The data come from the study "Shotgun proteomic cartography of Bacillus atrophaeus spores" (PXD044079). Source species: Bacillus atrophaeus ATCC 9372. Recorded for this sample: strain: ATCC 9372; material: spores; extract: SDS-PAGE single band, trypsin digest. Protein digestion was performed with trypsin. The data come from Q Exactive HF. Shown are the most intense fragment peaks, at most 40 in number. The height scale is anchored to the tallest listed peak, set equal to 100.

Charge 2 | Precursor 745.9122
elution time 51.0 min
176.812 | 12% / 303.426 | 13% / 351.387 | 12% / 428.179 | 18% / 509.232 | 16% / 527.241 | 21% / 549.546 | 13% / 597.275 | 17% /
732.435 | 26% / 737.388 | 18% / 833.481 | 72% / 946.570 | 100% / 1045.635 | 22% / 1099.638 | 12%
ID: TADGTVLTTVTQKR (prob. 0.90)
Modified residues: none
Chemical formula: C62H111N19O23
Calculated mass: 1489.8100 Da
Precursor mass error: -0.1 ppm
Intensity explained: 74%
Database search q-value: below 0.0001
Protein match: GTPase HflX (hflX, A0ABN3Z9Y5)
Protein's organism: Bacillus atrophaeus
Precursor neutral mass: 1489.810 Da
Stretches of unproven order: T1-T5, T9-R14
Annotation:
  428.179 b5-H2O
  527.241 b6-H2O
  732.435 y6
  737.388 precursor-NH3 2+
  833.481 y7
  946.570 y8
  1045.635 y9